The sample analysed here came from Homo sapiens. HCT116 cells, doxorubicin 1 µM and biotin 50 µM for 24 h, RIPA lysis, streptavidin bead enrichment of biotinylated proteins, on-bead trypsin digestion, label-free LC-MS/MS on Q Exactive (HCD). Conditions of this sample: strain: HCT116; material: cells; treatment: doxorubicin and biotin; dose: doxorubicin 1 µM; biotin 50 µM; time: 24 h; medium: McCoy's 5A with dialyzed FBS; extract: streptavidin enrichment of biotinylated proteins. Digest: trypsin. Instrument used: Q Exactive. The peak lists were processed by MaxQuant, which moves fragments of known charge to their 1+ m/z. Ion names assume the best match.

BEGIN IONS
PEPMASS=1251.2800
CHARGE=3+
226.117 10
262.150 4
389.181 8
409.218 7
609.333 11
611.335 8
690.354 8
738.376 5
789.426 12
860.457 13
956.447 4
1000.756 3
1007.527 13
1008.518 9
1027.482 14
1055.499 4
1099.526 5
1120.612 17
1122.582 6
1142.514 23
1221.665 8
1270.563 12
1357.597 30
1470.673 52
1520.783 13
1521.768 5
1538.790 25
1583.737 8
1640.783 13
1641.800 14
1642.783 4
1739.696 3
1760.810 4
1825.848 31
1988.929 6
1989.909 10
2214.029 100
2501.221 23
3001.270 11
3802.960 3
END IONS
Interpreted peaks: 262.15 y2 +SR, 409.22 y3 +F, 609.33 y5 +SL, 738.38 y6 +E, 956.45 y7 +W[Dioxidation], 1027.48 y8 +A, 1142.51 y9 +D, 1270.56 y10 +Q, 1357.60 y11 +S, 1470.67 y12 +L, 1640.78 y14 +GI, 1825.85 y16 +GQ, 1988.93 y17 +Y, 2214.03 y19 +PQ, 690.35 b7, 789.43 b8 +V, 860.46 b9 +A, 1007.53 b10 +F, 1120.61 b11 +L, 1221.67 b12 +T, 611.34 b12(2+), 1538.79 b15 +STE, 1520.78 b15-H2O, 226.12 internal PQ, 389.18 internal PQY, 1641.80 y14+i
Peptide matches:
1) GHPLGDIVAFLTSTEPQYGQGILSQDAW[Dioxidation]ESLFSR: 90%
Modified residues: dioxidation on W28
Theoretical neutral mass: 3750.8166 Da
Matched intensity: 82%
Protein match: Fatty acid synthase (FASN, P49327)
Residues: 1350-1383
Protein's organism: Homo sapiens
Neutral mass: 3750.818 Da